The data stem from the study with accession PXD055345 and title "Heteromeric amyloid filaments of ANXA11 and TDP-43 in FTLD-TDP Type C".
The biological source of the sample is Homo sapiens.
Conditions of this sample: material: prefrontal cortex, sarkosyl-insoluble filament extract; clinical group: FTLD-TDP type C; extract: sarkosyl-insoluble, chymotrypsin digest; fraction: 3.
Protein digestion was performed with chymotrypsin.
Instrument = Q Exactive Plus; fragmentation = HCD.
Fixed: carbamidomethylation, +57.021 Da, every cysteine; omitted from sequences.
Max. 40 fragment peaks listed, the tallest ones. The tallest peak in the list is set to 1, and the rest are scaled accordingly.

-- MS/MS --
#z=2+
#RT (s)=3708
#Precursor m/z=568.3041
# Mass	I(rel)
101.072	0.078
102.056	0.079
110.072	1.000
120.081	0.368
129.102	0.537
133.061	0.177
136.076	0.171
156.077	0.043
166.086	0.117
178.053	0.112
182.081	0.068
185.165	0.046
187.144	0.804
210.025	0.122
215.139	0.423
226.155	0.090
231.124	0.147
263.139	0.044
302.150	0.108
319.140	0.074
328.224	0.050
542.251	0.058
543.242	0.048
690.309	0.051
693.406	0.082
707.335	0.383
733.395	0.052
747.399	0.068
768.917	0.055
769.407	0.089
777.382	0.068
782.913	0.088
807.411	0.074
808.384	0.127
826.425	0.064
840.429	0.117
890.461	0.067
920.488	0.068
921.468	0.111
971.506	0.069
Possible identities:
1. TLLTPKDSNF (90%)
Chemical formula: C51H82N12O17 | Precursor mass error: +1.4 ppm | Intensity explained: 38% | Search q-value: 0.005 | Protein match: ATP-dependent RNA helicase DDX42 (DDX42, Q86XP3) | Position in protein: 600-609 | Organism: Homo sapiens | Precursor neutral mass: 1134.594 Da | Order not shown by the fragments: T1-L2, P5-N9
Ion assignments: [(120.081, "immonium F"), (166.086, "y1"), (187.144, "a2"), (215.139, "b2"), (328.224, "b3"), (690.309, "y6-NH3"), (707.335, "y6"), (808.384, "y7"), (921.468, "y8")]